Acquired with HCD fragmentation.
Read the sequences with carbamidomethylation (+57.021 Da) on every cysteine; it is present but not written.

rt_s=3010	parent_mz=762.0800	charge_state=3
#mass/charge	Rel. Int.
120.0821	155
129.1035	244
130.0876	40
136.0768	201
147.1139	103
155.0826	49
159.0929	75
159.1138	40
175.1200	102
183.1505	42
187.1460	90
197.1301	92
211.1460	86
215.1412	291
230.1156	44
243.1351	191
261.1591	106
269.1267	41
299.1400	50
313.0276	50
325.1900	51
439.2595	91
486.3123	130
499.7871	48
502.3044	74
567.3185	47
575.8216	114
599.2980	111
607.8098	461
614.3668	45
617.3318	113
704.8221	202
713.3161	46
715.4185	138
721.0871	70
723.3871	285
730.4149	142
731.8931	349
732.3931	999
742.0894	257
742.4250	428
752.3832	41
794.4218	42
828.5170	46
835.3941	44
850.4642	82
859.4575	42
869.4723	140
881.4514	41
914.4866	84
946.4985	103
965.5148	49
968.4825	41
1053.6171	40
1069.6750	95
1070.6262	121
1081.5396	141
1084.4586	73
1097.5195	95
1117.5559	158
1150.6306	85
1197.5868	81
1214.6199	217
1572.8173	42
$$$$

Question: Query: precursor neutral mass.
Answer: Evaluating 3 × (m/z − 1.00728) gives 2283.218 Da.

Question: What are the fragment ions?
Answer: 147.1139 -> y1 +K; 261.1591 -> y2 +N; 502.3044 -> y4 +QI; 617.3318 -> y5 +D; 730.4149 -> y6 +I; 859.4575 -> y7 +E; 946.4985 -> y8 +S; 1117.5559 -> y10 +GN; 1214.6199 -> y11 +P; 607.8098 -> y11^2; 850.4642 -> y15^2; 914.4866 -> y16^2 +Q; 243.1351 -> b2 +EL; 1070.6262 -> b9; 129.1035 -> y1-H2O; 130.0876 -> y1-NH3; 1197.5868 -> y11-NH3; 599.2980 -> y11-NH3^2; 439.2595 -> b4-H2O; 567.3185 -> b5-H2O; 1053.6171 -> b9-NH3; 575.8216 -> b10-NH3^2; 215.1412 -> a2; 269.1267 -> internal-PGN; 486.3123 -> internal-KPLF; 120.0821 -> Imm-F

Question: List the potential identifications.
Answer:
- ELLTQKPLFPGNSEIDQINK (90%)

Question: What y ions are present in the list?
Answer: y1, y2, y4, y5, y6, y7, y8, y10, y11, y15 and y16.

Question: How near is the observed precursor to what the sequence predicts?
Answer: +3.1 ppm, based on a calculated m/z of 762.0776.

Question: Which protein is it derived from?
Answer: Cyclin-dependent kinase 11A (CDK11A, Q9UQ88), residues 618 to 637.

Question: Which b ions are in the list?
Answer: b2 and b9.